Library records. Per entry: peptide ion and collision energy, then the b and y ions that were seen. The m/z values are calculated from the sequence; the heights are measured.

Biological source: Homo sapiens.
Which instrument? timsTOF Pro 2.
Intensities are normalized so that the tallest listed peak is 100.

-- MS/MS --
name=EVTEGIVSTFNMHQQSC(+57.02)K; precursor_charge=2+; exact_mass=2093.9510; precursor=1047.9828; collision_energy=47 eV
|mz|rel_int|assignment|
|:---|:---|:---|
|330.166|100|b3|
|516.230|91|b5|
|629.314|73|b6|
|650.293|86|y5|
|728.383|94|b7|
|787.352|68|y6|
|1032.435|34|y8|

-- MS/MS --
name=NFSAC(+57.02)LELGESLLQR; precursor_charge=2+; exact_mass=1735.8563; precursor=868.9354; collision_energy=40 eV
|mz|rel_int|assignment|
|:---|:---|:---|
|262.119|58|b2|
|303.178|100|y2|
|349.151|37|b3|
|416.262|88|y3|
|529.346|79|y4|
|580.218|59|b5|
|616.378|94|y5|
|693.302|71|b6|
|745.420|51|y6|
|802.442|81|y7|
|822.345|30|b7|
|915.526|56|y8|
|935.429|44|b8|
|992.451|94|b9|
|1044.568|26|y9|
|1157.652|33|y10|
|1388.720|67|y12|
|1475.752|51|y13|

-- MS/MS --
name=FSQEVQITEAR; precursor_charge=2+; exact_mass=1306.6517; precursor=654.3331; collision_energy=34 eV
|mz|rel_int|assignment|
|:---|:---|:---|
|246.156|68|y2|
|375.199|45|y3|
|476.246|80|y4|
|492.209|80|b4|
|589.330|48|y5|
|591.277|41|b5|
|717.389|100|y6|
|719.336|35|b6|
|816.457|36|y7|
|832.420|30|b7|
|945.500|41|y8|
|1073.559|24|y9|

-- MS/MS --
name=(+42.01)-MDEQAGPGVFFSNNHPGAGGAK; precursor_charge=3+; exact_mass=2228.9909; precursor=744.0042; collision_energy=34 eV
|mz|rel_int|assignment|
|:---|:---|:---|
|289.085|48|b2|
|332.193|40|y4|
|418.128|55|b3|
|546.186|68|b4|
|557.304|74|y7|
|578.778|87|y12(2+)|
|617.224|100|b5|
|694.363|19|y8|
|778.884|83|y16(2+)|
|807.395|84|y17(2+)|
|808.406|47|y9|
|842.913|67|y18(2+)|
|906.942|48|y19(2+)|
|922.449|50|y10|
|971.464|4|y20(2+)|
|1009.481|32|y11|
|1028.977|54|y21(2+)|
|1156.549|36|y12|
|1303.618|57|y13|

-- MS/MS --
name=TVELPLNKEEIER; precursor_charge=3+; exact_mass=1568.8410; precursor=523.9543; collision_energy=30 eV
|mz|rel_int|assignment|
|:---|:---|:---|
|330.166|50|b3|
|402.217|30|y6(2+)|
|417.246|15|y3|
|459.238|27|y7(2+)|
|515.780|35|y8(2+)|
|540.303|18|b5|
|546.288|20|y4|
|564.306|54|y9(2+)|
|620.848|56|y10(2+)|
|675.331|37|y5|
|685.370|100|y11(2+)|
|803.426|20|y6|
|917.469|18|y7|
|1030.553|30|y8|
|1127.605|23|y9|
|1240.690|16|y10|

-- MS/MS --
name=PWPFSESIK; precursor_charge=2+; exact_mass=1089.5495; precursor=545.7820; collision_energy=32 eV
|mz|rel_int|assignment|
|:---|:---|:---|
|284.139|29|b2|
|347.229|29|y3|
|563.304|23|y5|
|710.372|31|y6|
|807.425|100|y7|

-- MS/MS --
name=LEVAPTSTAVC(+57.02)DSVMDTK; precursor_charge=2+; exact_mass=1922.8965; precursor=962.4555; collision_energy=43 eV
|mz|rel_int|assignment|
|:---|:---|:---|
|243.134|62|b2|
|248.160|77|y2|
|342.202|78|b3|
|363.187|63|y3|
|413.239|100|b4|
|494.228|62|y4|
|510.292|65|b5|
|680.328|57|y6|
|698.372|81|b7|
|795.355|50|y7|
|799.420|45|b8|
|870.457|49|b9|
|955.386|35|y8|
|969.525|31|b10|
|1054.454|39|y9|
|1313.571|50|y12|
|1511.672|34|y14|

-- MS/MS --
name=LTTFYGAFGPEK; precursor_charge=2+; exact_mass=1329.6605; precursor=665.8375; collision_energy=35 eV
|mz|rel_int|assignment|
|:---|:---|:---|
|316.187|28|b3|
|373.208|100|y3|
|430.230|30|y4|
|463.255|25|b4|
|577.298|36|y5|
|648.335|25|y6|
|705.357|55|y7|
|754.377|23|b7|
|868.420|53|y8|
|1015.488|47|y9|
|1116.536|36|y10|
|1217.584|25|y11|

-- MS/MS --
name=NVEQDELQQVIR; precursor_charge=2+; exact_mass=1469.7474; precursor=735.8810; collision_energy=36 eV
|mz|rel_int|assignment|
|:---|:---|:---|
|214.119|56|b2|
|288.203|19|y2|
|343.161|45|b3|
|387.271|42|y3|
|515.330|100|y4|
|586.247|29|b5|
|643.389|56|y5|
|715.289|42|b6|
|756.473|32|y6|
|828.373|33|b7|
|885.515|39|y7|
|1000.542|42|y8|
|1084.491|46|b9|
|1128.601|26|y9|
|1257.643|10|y10|

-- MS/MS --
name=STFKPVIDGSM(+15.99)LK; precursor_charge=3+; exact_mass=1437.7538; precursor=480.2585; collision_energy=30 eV
|mz|rel_int|assignment|
|:---|:---|:---|
|260.197|54|y2|
|473.256|88|b9(2+)|
|488.263|64|y9(2+)|
|552.310|100|y10(2+)|
|561.303|54|b5|
|660.372|56|b6|
|666.313|64|y6|
|676.368|82|y12(2+)|
|779.397|45|y7|
|878.465|24|y8|
|945.504|35|b9|
|975.518|48|y9|

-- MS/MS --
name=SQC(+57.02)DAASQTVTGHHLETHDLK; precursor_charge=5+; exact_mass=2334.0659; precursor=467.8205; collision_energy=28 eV
|mz|rel_int|assignment|
|:---|:---|:---|
|260.197|47|y2|
|375.224|63|y3|
|491.155|61|b4|
|512.283|53|y4|
|562.193|42|b5|
|593.802|67|y10(2+)|
|613.330|63|y5|
|644.326|100|y11(2+)|
|672.286|58|b13(2+)|
|742.373|86|y6|
|744.384|23|y13(2+)|
|855.457|30|y7|
|887.448|51|y16(2+)|
|992.516|25|y8|
|1186.596|29|y10|

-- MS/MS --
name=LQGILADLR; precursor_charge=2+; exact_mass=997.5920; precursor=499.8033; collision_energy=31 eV
|mz|rel_int|assignment|
|:---|:---|:---|
|242.150|10|b2|
|288.203|23|y2|
|299.171|15|b3|
|403.230|10|y3|
|412.255|7|b4|
|474.267|42|y4|
|587.351|26|y5|
|700.435|14|y6|
|757.457|100|y7|
|885.515|11|y8|

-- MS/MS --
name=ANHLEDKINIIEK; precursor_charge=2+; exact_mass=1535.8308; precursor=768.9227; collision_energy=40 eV
|mz|rel_int|assignment|
|:---|:---|:---|
|276.155|76|y2|
|323.146|96|b3|
|389.239|46|y3|
|436.230|73|b4|
|565.273|37|b5|
|616.366|97|y5|
|680.300|94|b6|
|729.451|31|y6|
|808.395|15|b7|
|857.545|100|y7|
|921.479|78|b8|
|972.572|31|y8|
|1101.615|51|y9|
|1148.606|40|b10|
|1261.690|27|b11|
|1351.758|12|y11|

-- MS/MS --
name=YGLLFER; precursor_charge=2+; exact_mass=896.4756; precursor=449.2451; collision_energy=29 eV
|mz|rel_int|assignment|
|:---|:---|:---|
|221.092|45|b2|
|304.162|48|y2|
|334.176|30|b3|
|451.230|45|y3|
|564.314|84|y4|
|677.398|42|y5|
|734.420|100|y6|